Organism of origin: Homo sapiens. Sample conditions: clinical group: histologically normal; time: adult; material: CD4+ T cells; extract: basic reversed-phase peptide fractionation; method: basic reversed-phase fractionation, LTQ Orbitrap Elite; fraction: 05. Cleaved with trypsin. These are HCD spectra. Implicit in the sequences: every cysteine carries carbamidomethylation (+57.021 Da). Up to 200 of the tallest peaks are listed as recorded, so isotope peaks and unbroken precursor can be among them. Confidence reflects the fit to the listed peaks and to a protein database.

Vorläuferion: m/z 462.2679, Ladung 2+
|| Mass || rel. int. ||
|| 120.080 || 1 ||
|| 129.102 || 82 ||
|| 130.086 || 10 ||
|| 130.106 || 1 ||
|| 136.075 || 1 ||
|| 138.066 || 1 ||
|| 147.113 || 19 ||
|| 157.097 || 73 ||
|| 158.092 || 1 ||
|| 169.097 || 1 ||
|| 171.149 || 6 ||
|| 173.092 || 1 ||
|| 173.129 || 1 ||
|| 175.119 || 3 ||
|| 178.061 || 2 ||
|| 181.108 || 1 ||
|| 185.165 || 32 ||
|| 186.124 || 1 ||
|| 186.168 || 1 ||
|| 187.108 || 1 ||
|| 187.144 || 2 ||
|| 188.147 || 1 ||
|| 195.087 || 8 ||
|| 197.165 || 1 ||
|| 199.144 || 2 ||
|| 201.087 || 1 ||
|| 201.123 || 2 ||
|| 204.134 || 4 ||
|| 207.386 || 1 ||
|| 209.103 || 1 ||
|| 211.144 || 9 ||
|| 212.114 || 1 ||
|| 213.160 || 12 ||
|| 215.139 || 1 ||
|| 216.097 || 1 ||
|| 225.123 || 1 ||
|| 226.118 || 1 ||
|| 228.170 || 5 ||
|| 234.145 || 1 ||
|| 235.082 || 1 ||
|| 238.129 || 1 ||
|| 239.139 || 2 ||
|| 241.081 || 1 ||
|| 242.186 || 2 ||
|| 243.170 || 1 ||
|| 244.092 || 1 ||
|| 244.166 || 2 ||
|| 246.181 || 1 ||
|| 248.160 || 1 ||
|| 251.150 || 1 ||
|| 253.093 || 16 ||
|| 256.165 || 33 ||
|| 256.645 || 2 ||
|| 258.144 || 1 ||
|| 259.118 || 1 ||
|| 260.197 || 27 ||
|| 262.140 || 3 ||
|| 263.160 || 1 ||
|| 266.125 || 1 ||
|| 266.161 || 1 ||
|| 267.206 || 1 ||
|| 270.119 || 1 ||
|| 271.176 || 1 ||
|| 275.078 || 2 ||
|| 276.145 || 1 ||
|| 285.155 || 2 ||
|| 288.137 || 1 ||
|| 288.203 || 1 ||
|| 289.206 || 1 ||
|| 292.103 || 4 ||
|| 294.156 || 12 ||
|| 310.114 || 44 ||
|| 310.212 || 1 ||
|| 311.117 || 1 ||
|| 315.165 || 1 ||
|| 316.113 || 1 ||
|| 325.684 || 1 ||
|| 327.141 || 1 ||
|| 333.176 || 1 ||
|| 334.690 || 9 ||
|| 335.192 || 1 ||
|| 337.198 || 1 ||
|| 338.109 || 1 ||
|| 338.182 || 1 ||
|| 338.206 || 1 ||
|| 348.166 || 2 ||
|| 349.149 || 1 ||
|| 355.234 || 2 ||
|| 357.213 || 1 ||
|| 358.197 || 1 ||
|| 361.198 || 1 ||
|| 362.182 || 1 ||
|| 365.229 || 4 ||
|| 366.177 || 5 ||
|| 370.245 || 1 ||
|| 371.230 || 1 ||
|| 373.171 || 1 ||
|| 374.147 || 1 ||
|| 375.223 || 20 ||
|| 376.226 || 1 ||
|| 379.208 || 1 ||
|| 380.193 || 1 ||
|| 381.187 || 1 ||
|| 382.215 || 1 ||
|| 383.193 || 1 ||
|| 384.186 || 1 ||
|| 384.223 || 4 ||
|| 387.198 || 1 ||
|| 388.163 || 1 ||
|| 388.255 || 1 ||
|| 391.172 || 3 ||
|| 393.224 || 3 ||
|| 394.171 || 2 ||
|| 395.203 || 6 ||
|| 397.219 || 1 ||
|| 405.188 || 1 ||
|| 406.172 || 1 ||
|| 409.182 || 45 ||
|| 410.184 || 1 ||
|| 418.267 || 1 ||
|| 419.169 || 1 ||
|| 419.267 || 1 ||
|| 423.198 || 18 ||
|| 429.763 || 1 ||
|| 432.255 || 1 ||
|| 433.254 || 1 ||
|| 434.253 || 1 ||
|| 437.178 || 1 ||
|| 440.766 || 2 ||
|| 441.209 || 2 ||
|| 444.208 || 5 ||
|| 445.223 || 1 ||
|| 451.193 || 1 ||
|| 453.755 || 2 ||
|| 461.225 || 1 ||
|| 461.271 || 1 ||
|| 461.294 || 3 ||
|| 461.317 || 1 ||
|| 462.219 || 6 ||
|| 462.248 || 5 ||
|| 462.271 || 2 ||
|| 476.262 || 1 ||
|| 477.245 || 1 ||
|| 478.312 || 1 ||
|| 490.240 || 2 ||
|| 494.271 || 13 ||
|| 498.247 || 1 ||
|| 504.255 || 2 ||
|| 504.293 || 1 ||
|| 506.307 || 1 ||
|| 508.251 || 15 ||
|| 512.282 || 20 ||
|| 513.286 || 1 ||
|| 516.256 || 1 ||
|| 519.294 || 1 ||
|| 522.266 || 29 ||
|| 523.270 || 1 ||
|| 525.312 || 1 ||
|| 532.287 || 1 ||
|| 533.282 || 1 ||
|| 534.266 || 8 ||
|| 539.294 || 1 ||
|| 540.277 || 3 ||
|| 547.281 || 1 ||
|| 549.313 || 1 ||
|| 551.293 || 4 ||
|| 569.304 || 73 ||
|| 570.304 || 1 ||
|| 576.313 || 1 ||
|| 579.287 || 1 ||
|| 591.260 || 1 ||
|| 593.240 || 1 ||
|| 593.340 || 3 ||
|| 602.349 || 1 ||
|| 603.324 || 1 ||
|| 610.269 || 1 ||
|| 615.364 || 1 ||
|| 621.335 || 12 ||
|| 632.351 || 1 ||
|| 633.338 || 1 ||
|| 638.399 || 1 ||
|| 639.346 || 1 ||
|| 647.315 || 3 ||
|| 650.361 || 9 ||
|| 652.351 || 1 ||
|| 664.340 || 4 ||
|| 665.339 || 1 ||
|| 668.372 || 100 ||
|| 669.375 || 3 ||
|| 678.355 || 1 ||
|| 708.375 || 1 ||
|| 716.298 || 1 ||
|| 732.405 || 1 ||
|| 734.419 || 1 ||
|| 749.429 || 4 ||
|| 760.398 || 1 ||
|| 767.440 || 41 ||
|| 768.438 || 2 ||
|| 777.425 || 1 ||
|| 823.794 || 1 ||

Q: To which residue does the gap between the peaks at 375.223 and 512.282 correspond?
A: For a gap of 137.059, the match is histidine (H), with residue mass 137.059.

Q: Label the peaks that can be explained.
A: 129.10: a1, 130.09: y1-NH3, 130.11: a1 13C, 147.11: y1, 157.10: b1, 171.15: int. VV-CO, 195.09: int. GH, 199.14: int. VV, 228.17: a2, 242.19: y2-H2O, 243.17: y2-NH3, 253.09: int. HD, 256.17: b2, 256.65: y4²⁺, 260.20: y2, 285.16: y5²⁺, 294.16: int. VGH, 310.11: int. GHD, 311.12: int. GHD 13C, 325.68: y6-H2O²⁺, 334.69: y6²⁺, 335.19: y6²⁺ 13C, 355.23: b3, 357.21: y3-H2O, 358.20: y3-NH3, 366.18: int. HDL, 375.22: y3, 376.23: y3 13C, 384.22: y7²⁺, 393.22: int. VVGH, 409.18: int. VGHD, 410.18: int. VGHD 13C, 423.20: int. GHDL, 453.76: parent-NH3²⁺, 462.27: parent²⁺, 494.27: y4-H2O, 512.28: y4, 513.29: y4 13C, 549.31: b5, 551.29: y5-H2O, 569.30: y5, 570.30: y5 13C, 650.36: y6-H2O, 664.34: b6, 665.34: b6 13C, 668.37: y6, 669.38: y6 13C, 749.43: y7-H2O, 767.44: y7, 768.44: y7 13C, 777.43: b7

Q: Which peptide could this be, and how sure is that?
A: [Carbamyl]-LVVGHDLK (confidence 99%)